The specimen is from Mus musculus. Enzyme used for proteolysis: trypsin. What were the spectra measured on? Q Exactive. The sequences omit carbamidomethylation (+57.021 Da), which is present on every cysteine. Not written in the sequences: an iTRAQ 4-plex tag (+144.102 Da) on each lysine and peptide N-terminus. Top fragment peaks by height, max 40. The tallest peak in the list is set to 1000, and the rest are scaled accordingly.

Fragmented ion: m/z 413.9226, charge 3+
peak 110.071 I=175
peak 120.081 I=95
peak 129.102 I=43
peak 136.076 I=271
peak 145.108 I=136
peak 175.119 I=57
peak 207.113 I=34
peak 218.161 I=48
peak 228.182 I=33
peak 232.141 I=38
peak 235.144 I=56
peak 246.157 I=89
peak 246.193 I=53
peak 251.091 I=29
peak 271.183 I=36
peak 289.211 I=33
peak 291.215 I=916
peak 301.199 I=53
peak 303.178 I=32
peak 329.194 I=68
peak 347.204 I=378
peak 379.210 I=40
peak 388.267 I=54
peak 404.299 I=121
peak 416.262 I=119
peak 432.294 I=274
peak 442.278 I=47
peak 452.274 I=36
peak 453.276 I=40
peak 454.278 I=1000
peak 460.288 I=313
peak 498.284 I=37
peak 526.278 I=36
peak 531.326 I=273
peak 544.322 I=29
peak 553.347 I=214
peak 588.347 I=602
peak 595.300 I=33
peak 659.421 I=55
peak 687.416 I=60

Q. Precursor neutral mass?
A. 1238.746 Da, obtained as 3 × (m/z − 1.00728).

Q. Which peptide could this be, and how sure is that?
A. TTIAGVVYK (99%)

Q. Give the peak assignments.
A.
291.215 y1+
454.278 y2+
553.347 y3+
246.157 b1+
347.204 b2+
460.288 b3+
531.326 b4+
588.347 b5+
687.416 b6+
329.194 b2-H2O+
442.278 b3-H2O+
218.161 a1+
432.294 a3+
659.421 a6+
136.076 Y immonium
145.108 tag ion

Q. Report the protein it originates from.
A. Proteasome subunit beta type-7 (Psmb7, P70195), residues 44 to 52.

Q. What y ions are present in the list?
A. y1, y2 and y3.

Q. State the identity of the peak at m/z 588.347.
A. The peak at m/z 588.347 comes from b5+, that is, the first 5 residues (TTIAG), charge 1+.

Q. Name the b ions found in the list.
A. b1, b2, b3, b4, b5 and b6.